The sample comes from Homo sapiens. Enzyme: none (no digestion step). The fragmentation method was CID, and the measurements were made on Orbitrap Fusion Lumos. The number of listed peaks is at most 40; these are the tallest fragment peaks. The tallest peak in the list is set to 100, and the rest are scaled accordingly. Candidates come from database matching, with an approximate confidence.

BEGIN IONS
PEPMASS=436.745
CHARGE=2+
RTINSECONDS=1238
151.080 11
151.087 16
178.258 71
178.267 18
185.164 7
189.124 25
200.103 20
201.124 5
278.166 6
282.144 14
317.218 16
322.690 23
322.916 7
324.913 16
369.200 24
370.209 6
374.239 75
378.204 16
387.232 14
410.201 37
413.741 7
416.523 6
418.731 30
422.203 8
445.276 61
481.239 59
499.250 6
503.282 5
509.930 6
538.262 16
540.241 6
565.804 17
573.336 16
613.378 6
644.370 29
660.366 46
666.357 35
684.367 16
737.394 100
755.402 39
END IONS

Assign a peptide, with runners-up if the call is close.
EVAQAGKAV
Probability correct: 0.99

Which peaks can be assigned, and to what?
189.124: y2, 317.218: y3, 374.239: y4, 445.276: y5, 573.336: y6, 644.370: y7, 322.690: y7^2, 499.250: b5, 684.367: b7, 755.402: b8, 378.204: b8^2, 282.144: b3-H2O, 410.201: b4-H2O, 481.239: b5-H2O, 538.262: b6-H2O, 666.357: b7-H2O, 737.394: b8-H2O, 369.200: b8-H2O^2, 201.124: a2, 200.103: int. AQ, 370.209: int. VAQA

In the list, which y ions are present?
y2, y3, y4, y5, y6 and y7.